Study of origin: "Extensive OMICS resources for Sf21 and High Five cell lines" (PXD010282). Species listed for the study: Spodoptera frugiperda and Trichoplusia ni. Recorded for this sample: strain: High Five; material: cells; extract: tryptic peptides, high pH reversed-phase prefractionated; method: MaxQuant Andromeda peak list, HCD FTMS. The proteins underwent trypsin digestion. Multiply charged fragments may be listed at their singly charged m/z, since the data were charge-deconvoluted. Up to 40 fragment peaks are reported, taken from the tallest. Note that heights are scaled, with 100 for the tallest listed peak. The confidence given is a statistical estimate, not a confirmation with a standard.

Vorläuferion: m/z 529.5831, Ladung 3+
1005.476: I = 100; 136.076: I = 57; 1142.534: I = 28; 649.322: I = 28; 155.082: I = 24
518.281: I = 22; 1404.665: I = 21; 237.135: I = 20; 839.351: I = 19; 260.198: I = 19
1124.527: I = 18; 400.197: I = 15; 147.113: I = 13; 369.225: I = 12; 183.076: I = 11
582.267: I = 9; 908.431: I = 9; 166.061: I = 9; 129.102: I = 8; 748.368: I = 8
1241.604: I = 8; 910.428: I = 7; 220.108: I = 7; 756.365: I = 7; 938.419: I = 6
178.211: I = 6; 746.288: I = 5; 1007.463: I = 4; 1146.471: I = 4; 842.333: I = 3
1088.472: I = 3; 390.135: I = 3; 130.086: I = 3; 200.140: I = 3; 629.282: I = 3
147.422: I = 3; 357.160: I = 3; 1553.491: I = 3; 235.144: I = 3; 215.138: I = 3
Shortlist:
- [Glu->pyro-Glu]-EAYVHPC[Carbamidomethyl]VMEELK (prob. 70%)
Peak identities: {"y1-H2O": 129.102, "y1-NH3": 130.086, "imm Y": 136.076, "y1": 147.113, "a2": 155.082, "b2": 183.076, "int. VH": 237.135, "y2": 260.198, "int. PC[Carbamidomethyl]V": 357.160, "int. MEE": 390.135, "int. YVH": 400.197, "y4": 518.281, "b5": 582.267, "y5": 649.322, "int. PC[Carbamidomethyl]VMEE": 746.288, "b7": 839.351, "y7": 908.431, "a8": 910.428, "b8": 938.419, "y8": 1005.476, "y9-H2O": 1124.527, "y9": 1142.534, "y10": 1241.604, "y11": 1404.665}